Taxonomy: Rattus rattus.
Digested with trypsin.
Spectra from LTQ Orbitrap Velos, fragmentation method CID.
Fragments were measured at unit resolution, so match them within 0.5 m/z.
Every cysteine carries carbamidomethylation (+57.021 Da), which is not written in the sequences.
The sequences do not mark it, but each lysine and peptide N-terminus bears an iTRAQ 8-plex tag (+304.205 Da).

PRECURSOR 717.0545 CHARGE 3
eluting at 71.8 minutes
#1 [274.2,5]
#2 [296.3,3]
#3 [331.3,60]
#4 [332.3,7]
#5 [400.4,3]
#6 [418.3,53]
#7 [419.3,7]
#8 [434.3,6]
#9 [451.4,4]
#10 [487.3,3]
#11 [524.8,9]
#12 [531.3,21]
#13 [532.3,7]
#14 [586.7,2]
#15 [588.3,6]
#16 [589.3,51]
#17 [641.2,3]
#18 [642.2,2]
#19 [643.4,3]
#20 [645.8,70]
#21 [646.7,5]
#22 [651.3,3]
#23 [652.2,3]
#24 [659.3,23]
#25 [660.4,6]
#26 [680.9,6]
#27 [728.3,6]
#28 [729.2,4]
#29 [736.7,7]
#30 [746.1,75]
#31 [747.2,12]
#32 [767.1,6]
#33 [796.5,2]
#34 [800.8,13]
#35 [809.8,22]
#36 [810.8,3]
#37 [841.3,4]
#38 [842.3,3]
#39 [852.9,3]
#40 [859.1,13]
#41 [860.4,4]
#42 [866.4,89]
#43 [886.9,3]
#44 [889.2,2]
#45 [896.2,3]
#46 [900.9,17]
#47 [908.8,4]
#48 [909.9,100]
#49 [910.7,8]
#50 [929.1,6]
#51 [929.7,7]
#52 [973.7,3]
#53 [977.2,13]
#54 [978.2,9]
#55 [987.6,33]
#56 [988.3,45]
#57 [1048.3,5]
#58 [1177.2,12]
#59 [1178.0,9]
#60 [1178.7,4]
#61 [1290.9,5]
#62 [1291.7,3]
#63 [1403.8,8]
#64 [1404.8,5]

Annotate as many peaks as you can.
274.2 y2 +VR
331.3 y3 +G
418.3 y4 +S
531.3 y5 +L
659.3 y6 +Q
586.7 y11²⁺
643.4 y12²⁺ +I
434.3 b1 +E
652.2 b3 +AM(+15.99)
767.1 b4 +D
977.2 b6 +PI
1048.3 b7 +A
524.8 b7²⁺
1177.2 b8 +E
589.3 b8²⁺
645.8 b9²⁺ +L
1403.8 b10 +L
809.8 b12²⁺ +SQ
866.4 b13²⁺ +L
909.9 b14²⁺ +S
988.3 b16²⁺ +GV
641.2 y6-H2O
728.3 y7-H2O
800.8 b12-H2O²⁺
900.9 b14-H2O²⁺
746.1 b11²⁺ or y7
419.3 y4+i
532.3 y5+i
660.4 y6+i
978.2 b6+i
1404.8 b10+i

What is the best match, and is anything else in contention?
EAM(+15.99)DPIAELLSQLSGVR - high, 99%

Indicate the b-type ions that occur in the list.
b1, b3, b4, b6, b7, b8, b9, b10, b12, b13, b14 and b16.

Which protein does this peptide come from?
E3 ubiquitin-protein ligase KCMF1 (Kcmf1, A0A0G2JX46, Rattus norvegicus), residues 198 to 214; it is shared, with other genes numbering 1.